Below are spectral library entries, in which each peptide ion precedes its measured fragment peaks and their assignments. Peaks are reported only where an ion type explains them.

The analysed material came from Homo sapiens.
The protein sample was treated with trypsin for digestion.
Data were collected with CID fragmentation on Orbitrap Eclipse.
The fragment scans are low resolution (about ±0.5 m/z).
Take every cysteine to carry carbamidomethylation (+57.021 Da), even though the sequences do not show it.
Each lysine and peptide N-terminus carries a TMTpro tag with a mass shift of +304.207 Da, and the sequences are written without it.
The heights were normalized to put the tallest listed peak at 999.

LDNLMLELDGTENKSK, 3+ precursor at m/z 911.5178
451.32 <88> [y1]
533.35 <153> [b2]
534.34 <62> [b2+i]
538.29 <86> [y2]
542.88 <103> [y4²⁺]
647.41 <64> [b3]
686.53 <999> [y7²⁺]
743.99 <97> [y8²⁺]
760.52 <138> [b4 or b11²⁺]
772.57 <67> [y15³⁺]
800.65 <173> [y9²⁺]
864.92 <65> [y10²⁺]
891.52 <116> [b5]
976.67 <65> [a6]
1004.59 <78> [b6]
1098.34 <173> [b14²⁺]
1100.75 <253> [y14²⁺]
1133.65 <159> [b7]
1134.63 <93> [b7+i]
1141.78 <136> [b15²⁺]
1158.44 <175> [y15²⁺]
1246.72 <61> [b8]
1361.78 <452> [b9]
1362.76 <237> [b9+i]
1371.80 <102> [y7]
Probability: 99%

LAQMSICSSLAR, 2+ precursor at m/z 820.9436
390.21 <97> [a1]
418.31 <359> [b1]
489.31 <223> [b2]
617.39 <257> [b3]
618.28 <69> [b3+i]
693.27 <106> [y6]
748.43 <128> [b4]
806.39 <147> [y7]
811.76 <267> [precursor-H2O²⁺]
835.37 <106> [b5]
893.53 <245> [y8]
930.48 <94> [b6-H2O]
948.55 <100> [b6]
1006.49 <125> [y9-H2O]
1024.53 <354> [y9]
1025.49 <102> [y9+i]
1108.64 <130> [b7]
1152.66 <550> [y10]
1223.61 <999> [y11]
1224.67 <110> [y11+i]
1466.75 <106> [b11]
1467.84 <93> [b11+i]
Probability: 99%

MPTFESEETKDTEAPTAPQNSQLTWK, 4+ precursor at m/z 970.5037
451.34 <233> [y1]
452.28 <62> [y1+i]
637.43 <330> [y2]
638.42 <146> [y2+i]
703.65 <441> [y9²⁺]
738.54 <333> [y3]
739.50 <199> [y3+i]
838.22 <294> [y12²⁺]
851.57 <150> [y4]
852.57 <79> [y4+i]
873.79 <173> [y13²⁺]
895.21 <112> [b10²⁺]
938.27 <107> [y14²⁺]
952.77 <46> [b11²⁺]
1067.85 <454> [b13²⁺]
1103.38 <999> [b14²⁺]
1202.46 <141> [b16²⁺]
1237.91 <854> [b17²⁺]
1405.83 <116> [y9]
1406.89 <114> [y9+i]
Probability: 99%

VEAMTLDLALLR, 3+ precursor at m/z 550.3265
288.23 <283> [y2]
401.33 <448> [y3]
457.93 <237> [y8²⁺]
466.35 <907> [b6-H2O²⁺]
472.35 <527> [y4]
475.45 <288> [b6²⁺]
523.64 <329> [y9²⁺ or b7-H2O²⁺]
585.42 <285> [y5]
589.52 <637> [b8²⁺]
604.35 <197> [b3]
624.81 <999> [b9²⁺]
681.58 <717> [b10²⁺]
700.43 <783> [y6]
701.49 <190> [y6+i]
735.44 <300> [b4]
738.05 <543> [b11²⁺]
813.52 <180> [y7]
818.47 <148> [b5-H2O]
836.49 <151> [b5]
Probability: 99%

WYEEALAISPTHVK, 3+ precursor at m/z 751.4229
443.32 <509> [y5²⁺]
451.35 <999> [y1]
452.38 <229> [y1+i]
486.93 <359> [y6²⁺]
550.32 <532> [y2]
551.29 <232> [y2+i]
579.18 <751> [y8²⁺]
584.39 <338> [b7²⁺]
684.46 <338> [b9²⁺]
687.38 <217> [y3]
788.45 <226> [y4]
852.01 <593> [b12²⁺]
885.54 <901> [y5]
886.54 <228> [y5+i]
901.77 <886> [b13²⁺]
912.58 <231> [b4]
972.61 <456> [y6]
983.51 <389> [b5]
1096.58 <618> [b6]
1167.55 <488> [b7]
1280.67 <285> [b8]
Probability: 99%